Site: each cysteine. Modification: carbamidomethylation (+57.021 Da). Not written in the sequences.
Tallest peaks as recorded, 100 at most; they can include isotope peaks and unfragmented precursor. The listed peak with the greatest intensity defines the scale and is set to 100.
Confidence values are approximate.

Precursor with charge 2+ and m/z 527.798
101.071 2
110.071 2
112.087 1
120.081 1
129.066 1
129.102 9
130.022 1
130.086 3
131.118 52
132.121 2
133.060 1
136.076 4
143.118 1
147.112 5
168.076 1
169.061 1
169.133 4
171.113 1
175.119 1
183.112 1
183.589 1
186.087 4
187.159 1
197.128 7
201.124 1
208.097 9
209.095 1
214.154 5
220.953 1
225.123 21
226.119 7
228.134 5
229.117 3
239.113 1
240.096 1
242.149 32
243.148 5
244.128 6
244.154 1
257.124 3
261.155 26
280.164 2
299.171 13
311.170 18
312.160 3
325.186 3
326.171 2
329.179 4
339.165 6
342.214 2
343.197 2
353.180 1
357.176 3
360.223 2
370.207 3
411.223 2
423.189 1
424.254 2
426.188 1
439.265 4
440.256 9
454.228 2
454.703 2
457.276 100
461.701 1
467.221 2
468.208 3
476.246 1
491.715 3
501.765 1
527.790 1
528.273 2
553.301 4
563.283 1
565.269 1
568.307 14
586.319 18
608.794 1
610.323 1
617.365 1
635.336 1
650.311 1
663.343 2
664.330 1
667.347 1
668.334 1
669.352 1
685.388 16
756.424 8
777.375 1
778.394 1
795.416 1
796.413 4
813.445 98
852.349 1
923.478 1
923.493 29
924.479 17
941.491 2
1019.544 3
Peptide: LQGAVEPVNK [confident]
Mods: none
Molecular formula: C46H79N13O15
Share of listed intensity explained: 74%
Cleavages seen: 8 of 9
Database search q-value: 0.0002
Precursor neutral mass: 1053.581 Da
Order not fixed by the main ion series: L1-Q2
Fragment ions: imm(Q) 101.07; internal GA 129.07; y1-H2O 129.10; y1-NH3 130.09; internal AV-CO 143.12; y1 147.11; internal PV-CO 169.13; internal AV 171.11; internal QG 186.09; internal PV 197.13; internal VE-CO 201.12; a2 214.15; b2-NH3 225.12; internal GAV 228.13; internal VE 229.12; b2 242.15; y2-NH3 244.13; internal QGA 257.12; y2 261.16; b3 299.17; internal PVN 311.17; internal VEP 326.17; y3-H2O 342.21; y6 2+ 343.20; b4-NH3 353.18; internal GAVE 357.18; y3 360.22; b4 370.21; y4-H2O 439.27; y4 457.28; y5-H2O 568.31; y5 586.32; y6 685.39; y7 756.42; y8-NH3 796.41; y8 813.45; y9-H2O 923.49; y9-NH3 924.48

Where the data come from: Digestion: trypsin. Multiply charged fragments may be listed at their singly charged m/z, since the data were charge-deconvoluted.